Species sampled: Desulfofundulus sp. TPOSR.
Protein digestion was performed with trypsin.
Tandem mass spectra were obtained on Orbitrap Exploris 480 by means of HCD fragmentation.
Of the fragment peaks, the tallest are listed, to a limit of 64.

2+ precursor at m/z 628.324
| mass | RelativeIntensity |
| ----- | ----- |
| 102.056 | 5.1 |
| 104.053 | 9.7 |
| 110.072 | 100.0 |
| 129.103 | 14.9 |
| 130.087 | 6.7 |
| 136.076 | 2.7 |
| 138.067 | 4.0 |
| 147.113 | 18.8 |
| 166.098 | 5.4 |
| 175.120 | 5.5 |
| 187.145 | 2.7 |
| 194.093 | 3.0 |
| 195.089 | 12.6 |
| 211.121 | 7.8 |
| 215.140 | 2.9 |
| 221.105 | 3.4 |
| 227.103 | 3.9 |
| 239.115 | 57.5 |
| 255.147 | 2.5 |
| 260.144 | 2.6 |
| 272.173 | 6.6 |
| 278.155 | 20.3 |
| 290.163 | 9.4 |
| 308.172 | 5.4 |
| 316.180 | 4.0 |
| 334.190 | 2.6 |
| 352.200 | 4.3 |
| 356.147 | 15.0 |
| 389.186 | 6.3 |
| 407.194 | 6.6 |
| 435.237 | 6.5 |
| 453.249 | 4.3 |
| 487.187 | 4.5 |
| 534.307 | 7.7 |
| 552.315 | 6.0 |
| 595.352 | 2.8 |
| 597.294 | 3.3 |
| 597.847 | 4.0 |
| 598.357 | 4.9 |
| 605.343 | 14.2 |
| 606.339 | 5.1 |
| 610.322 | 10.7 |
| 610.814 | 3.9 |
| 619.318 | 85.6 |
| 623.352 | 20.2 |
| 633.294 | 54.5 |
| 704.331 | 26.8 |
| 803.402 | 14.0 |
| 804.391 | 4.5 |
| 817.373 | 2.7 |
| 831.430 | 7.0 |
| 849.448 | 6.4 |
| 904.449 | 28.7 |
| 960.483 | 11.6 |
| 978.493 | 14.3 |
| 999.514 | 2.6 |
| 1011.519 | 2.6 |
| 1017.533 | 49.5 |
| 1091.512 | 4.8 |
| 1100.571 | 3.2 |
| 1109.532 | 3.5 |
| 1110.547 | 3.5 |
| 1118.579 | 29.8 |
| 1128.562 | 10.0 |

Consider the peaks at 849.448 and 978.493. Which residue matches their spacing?
The match is glutamate (E): gap 129.045, residue mass 129.043.

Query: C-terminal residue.
Lysine, symbol K.

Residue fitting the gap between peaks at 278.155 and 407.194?
The difference is 129.039, which corresponds to glutamate (E), residue mass 129.043.

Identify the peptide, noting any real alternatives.
* HTLTVAPEEMK (very high)

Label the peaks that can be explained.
{"110.07": "imm(H)", "619.32": "parent-H2O++", "239.12": "b2+", "633.29": "y5+", "1017.53": "y9+", "1118.58": "y10+", "904.45": "y8+", "704.33": "y6+", "278.16": "y2+", "623.35": "b6+", "147.11": "y1+", "356.15": "int. PEE", "129.10": "y1-H2O+", "978.49": "b9+", "605.34": "b6-H2O+", "803.40": "y7+", "960.48": "b9-H2O+", "104.05": "imm(M)", "211.12": "a2+", "534.31": "b5-H2O+", "130.09": "y1-NH3+", "407.19": "y3+", "435.24": "b4-H2O+", "849.45": "b8+", "389.19": "y3-H2O+", "552.32": "b5+", "102.06": "imm(E)", "487.19": "int. PEEM", "453.25": "b4+", "352.20": "b3+", "227.10": "int. PE", "1109.53": "b10+", "221.11": "b2-H2O+", "1100.57": "y10-H2O+", "215.14": "int. TL", "187.15": "int. TL-CO", "334.19": "b3-H2O+", "260.14": "y2-H2O+", "999.51": "y9-H2O+"}